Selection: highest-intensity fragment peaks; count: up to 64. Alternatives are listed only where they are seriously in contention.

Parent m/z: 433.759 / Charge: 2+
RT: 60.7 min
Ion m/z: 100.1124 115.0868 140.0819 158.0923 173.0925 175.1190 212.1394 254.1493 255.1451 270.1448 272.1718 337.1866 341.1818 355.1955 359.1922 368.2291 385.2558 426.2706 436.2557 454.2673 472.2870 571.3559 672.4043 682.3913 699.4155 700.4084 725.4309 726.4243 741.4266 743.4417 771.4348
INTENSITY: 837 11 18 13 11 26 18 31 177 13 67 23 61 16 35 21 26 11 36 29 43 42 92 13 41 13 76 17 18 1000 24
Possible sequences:
- ALPAELPR (favoured)
Peaks accounted for:
| m/z | ion |
|---|---|
| 175.1190 | y1+ +R |
| 272.1718 | y2+ +P |
| 385.2558 | y3+ +L |
| 682.3913 | y6+ +PAE |
| 158.0923 | y1-NH3+ |
| 255.1451 | y2-NH3+ |
| 368.2291 | y3-NH3+ |

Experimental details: The sample comes from Ixodes scapularis. Conditions of this sample: material: salivary gland extracellular vesicles; time: partially fed adult female, 24 hours ex vivo culture; medium: L15C300 vesicle-free medium; extract: sucrose gradient vesicle fraction. Cleaved with trypsin. What were the spectra measured on? Q Exactive HF.